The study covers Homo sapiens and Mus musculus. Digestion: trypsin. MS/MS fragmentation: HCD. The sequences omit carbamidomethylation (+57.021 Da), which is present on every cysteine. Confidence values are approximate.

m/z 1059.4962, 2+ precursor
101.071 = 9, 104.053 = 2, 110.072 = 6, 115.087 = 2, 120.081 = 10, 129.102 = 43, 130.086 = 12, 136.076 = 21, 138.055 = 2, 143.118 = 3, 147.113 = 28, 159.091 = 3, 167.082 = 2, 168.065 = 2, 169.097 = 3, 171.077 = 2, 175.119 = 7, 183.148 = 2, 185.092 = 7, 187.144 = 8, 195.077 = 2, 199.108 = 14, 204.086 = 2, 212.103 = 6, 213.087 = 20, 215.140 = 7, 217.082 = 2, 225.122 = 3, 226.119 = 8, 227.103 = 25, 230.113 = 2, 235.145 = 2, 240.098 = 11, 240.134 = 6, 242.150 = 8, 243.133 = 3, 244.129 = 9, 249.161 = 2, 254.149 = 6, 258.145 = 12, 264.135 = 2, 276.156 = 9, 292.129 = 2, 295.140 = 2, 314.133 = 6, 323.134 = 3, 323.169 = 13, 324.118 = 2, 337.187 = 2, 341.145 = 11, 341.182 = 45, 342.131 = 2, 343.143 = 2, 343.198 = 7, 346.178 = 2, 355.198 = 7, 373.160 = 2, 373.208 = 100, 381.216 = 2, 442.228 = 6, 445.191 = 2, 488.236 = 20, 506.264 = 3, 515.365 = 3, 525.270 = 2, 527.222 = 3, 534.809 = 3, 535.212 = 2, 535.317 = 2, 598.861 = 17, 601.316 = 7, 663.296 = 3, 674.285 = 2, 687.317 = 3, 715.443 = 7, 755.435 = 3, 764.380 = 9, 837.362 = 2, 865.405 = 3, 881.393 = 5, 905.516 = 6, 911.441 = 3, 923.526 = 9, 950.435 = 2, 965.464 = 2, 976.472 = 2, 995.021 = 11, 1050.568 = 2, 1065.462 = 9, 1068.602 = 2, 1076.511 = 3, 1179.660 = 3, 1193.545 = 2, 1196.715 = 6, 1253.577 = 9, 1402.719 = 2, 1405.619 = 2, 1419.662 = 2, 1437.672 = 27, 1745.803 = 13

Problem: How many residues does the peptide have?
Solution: Number of residues: 18.

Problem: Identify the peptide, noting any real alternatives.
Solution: (-17.03)-QQTPDKPSPNMFYIDPEK
Confidence: 99%

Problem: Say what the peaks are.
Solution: 101.07 immonium Q | 104.05 immonium M | 120.08 immonium F | 129.10 y1-H2O+ | 130.09 y1-NH3+ | 136.08 immonium Y | 147.11 y1+ | 167.08 int PS-H2O | 185.09 int PS | 199.11 int TP | 212.10 a2+ | 213.09 int PD | 227.10 int PE | 230.11 int QT | 240.10 b2+ | 244.13 int DK | 258.15 y2-H2O+ | 276.16 y2+ | 314.13 int TPD | 323.13 b3-H2O+ | 324.12 b3-NH3+ | 341.15 b3+ | 341.18 int PDK | 342.13 int DPE | 343.14 int PNM | 355.20 y3-H2O+ | 373.21 y3+ | 442.23 int TPDK | 488.24 y4+ | 525.27 int PDKPS | 535.21 b5-H2O+ | 601.32 y5+ | 764.38 y6+ | 865.41 b8+ | 1253.58 y10+ | 1419.66 y12-H2O+ | 1437.67 y12+